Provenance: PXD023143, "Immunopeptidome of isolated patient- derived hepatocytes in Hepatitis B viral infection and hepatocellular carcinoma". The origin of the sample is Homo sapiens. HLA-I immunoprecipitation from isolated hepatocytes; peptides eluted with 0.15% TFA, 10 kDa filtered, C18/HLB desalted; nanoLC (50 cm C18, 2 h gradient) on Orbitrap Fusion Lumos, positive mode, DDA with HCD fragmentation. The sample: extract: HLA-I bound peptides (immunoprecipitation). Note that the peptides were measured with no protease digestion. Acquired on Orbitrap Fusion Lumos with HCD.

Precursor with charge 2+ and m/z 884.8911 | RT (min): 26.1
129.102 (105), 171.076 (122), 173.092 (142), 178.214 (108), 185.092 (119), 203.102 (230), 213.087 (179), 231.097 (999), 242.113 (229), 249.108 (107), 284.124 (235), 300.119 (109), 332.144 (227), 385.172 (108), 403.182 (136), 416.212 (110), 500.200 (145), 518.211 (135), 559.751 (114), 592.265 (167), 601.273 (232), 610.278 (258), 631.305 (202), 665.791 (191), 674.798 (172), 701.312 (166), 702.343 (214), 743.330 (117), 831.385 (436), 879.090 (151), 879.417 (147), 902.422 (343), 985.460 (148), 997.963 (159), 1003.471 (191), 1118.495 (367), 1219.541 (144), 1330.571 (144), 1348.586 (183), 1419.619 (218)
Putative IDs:
- ASQKTDAEATDTEATET | confident, 99%
Modifications: none; Elemental formula: C69H113N19O35; Cleavages seen: 10 of 16; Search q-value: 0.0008; Source protein: Small ribosomal subunit protein bS16m (MRPS16, Q9Y3D3); Location: 121-137; Precursor neutral mass: 1767.768 Da
Fragment assignments:
- 249.108: y2
- 631.305: b6
- 702.343: b7
- 831.385: b8
- 902.422: b9
- 1003.471: b10
- 1118.495: b11
- 559.751: b11++
- 1219.541: b12
- 610.278: b12++
- 1348.586: b13
- 674.798: b13++
- 1419.619: b14
- 231.097: y2-H2O
- 332.144: y3-H2O
- 403.182: y4-H2O
- 985.460: b10-H2O
- 601.273: b12-H2O++
- 1330.571: b13-H2O
- 665.791: b13-H2O++
- 701.312: b14-H2O++
- 173.092: AT internal
- 416.212: KTDA internal